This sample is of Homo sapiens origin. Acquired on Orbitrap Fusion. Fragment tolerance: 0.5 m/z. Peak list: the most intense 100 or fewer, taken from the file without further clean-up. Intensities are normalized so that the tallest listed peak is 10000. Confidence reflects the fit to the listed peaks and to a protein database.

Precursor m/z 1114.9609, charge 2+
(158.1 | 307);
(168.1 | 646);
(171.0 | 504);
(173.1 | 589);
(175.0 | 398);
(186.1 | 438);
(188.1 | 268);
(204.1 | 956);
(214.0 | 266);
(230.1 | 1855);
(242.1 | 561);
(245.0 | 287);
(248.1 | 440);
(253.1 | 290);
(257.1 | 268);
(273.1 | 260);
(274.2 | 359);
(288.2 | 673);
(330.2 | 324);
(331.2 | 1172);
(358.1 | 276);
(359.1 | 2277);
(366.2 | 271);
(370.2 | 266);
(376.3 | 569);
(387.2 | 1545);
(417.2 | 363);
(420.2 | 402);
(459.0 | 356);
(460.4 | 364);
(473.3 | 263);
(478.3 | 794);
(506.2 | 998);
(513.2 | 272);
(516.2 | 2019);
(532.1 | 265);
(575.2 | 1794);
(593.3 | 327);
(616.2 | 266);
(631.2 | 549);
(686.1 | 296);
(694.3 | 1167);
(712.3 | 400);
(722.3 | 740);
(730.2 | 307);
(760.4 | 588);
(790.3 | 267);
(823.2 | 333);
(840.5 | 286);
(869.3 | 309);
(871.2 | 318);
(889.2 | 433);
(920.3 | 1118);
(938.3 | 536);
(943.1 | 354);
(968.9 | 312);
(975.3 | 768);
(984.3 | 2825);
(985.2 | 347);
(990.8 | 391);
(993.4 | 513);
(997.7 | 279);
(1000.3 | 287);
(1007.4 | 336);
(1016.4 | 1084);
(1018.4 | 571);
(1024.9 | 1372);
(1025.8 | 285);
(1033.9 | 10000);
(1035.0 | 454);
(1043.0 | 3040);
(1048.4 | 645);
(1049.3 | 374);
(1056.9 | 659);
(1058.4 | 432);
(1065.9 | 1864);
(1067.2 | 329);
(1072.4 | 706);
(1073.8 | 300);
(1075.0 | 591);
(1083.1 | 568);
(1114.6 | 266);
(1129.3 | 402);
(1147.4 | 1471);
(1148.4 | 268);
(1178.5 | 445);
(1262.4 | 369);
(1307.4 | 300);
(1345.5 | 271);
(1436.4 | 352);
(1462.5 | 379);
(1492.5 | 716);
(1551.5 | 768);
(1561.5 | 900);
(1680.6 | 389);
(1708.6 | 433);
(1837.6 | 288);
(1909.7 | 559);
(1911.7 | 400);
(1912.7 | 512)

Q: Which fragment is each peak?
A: 274.2 [y2], 387.2 [y3], 516.2 [y4], 631.2 [y5], 760.4 [y6], 1018.4 [y8], 1147.4 [y9], 1262.4 [y10], 359.1 [b1], 506.2 [b2], 257.1 [y2-NH3], 370.2 [y3-NH3], 575.2 [b3-H3PO4], 722.3 [b4-H3PO4], 869.3 [b5-H3PO4], 984.3 [b6-H3PO4], 1007.4 [b14-H3PO4 2+], 331.2 [a1], 478.3 [a2], 1065.9 [prec-H3PO4 2+], 985.2 [b6-H3PO4 M+1], 1148.4 [y9 M+1]

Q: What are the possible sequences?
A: [TMT6plex]-EFS[Phospho]FM[Oxidation]DEEEEDEIRV (99%)

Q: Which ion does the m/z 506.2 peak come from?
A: The signal at m/z 506.2 is annotated b2: the first 2 residues (EF), charge 1+.

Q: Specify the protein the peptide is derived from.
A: Cdc42 effector protein 4 (CDC42EP4, Q9H3Q1), residues 342 to 356.

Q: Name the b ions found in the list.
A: b1 and b2.

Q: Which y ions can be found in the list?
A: y2, y3, y4, y5, y6, y8, y9 and y10.